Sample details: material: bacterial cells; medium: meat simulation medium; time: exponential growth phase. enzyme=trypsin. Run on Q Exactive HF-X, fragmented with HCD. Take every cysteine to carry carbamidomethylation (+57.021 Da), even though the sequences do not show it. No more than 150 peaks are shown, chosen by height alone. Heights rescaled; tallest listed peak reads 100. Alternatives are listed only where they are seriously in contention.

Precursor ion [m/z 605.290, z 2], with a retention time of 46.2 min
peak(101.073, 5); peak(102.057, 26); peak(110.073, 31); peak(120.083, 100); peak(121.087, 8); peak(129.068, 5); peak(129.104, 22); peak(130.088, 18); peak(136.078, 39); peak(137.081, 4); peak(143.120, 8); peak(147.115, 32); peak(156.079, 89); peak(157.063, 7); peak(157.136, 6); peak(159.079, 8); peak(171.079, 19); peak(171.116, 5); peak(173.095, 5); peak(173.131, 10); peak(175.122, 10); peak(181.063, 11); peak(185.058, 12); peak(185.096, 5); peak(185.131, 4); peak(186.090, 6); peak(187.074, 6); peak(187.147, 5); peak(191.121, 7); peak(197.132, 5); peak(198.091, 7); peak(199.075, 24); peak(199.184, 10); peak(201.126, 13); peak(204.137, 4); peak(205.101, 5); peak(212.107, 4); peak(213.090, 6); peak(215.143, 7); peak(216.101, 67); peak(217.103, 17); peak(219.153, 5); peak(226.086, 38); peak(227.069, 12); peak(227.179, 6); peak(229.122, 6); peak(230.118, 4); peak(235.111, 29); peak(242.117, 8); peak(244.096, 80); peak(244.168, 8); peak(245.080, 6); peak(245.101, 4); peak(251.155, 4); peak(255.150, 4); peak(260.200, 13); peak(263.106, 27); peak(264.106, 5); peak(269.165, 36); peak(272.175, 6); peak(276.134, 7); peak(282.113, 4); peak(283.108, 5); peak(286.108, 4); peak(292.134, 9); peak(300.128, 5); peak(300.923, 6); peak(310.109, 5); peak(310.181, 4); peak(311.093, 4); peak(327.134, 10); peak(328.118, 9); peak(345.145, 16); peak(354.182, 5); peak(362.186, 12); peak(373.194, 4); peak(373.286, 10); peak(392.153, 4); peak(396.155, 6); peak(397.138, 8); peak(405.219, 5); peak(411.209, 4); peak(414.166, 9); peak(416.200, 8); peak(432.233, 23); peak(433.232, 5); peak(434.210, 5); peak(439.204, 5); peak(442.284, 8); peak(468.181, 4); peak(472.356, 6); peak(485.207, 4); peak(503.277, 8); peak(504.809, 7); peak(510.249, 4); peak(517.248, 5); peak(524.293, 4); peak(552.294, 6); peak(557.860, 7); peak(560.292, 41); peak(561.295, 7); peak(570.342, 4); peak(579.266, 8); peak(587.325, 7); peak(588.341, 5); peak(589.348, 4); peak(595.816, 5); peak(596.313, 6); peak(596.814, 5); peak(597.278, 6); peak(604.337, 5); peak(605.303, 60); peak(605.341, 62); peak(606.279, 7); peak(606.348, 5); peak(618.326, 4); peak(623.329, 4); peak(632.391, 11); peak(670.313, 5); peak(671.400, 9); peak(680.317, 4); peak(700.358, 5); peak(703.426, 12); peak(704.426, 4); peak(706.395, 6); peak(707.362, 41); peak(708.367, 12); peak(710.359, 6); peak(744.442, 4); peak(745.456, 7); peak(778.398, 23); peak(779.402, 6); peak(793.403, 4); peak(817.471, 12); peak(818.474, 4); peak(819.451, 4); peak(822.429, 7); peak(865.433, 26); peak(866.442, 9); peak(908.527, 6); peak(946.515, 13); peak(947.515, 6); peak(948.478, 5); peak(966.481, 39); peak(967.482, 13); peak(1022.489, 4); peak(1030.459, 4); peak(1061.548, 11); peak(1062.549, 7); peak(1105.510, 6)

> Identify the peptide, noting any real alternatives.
{"NETSAFGAYLH": "99%"}

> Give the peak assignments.
y(1)+: 156.079
y(2)+: 269.165
y(3)+: 432.233
y(5)+: 560.292
y(6)+: 707.362
y(6)++: 354.182
y(7)+: 778.398
y(8)+: 865.433
y(9)+: 966.481
b(2)+: 244.096
b(3)+: 345.145
y(2)-H2O+: 251.155
y(9)-H2O+: 948.478
b(2)-H2O+: 226.086
b(2)-NH3+: 227.069
b(3)-H2O+: 327.134
b(3)-NH3+: 328.118
b(4)-H2O+: 414.166
b(5)-H2O+: 485.207
a(2)+: 216.101
int. GA-CO: 101.073
int. GA: 129.068
int. SA: 159.079
int. FG: 205.101
int. AY: 235.111
int. GAY: 292.134
int. GAYL: 405.219
int. FGAY: 439.204
E immonium: 102.057
H immonium: 110.073
F immonium: 120.083
Y immonium: 136.078
F immonium isotope: 121.087
Y immonium isotope: 137.081
a(2)+ isotope: 217.103
b(2)+ isotope: 245.101
y(3)+ isotope: 433.232
y(5)+ isotope: 561.295
y(6)+ isotope: 708.367
y(7)+ isotope: 779.402
y(8)+ isotope: 866.442
y(9)+ isotope: 967.482

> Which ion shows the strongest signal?
It is F immonium at m/z 120.083: the immonium ion of phenylalanine.

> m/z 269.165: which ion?
mz=269.165; ion=y(2)+; description=the last 2 residues (LH), charge 1+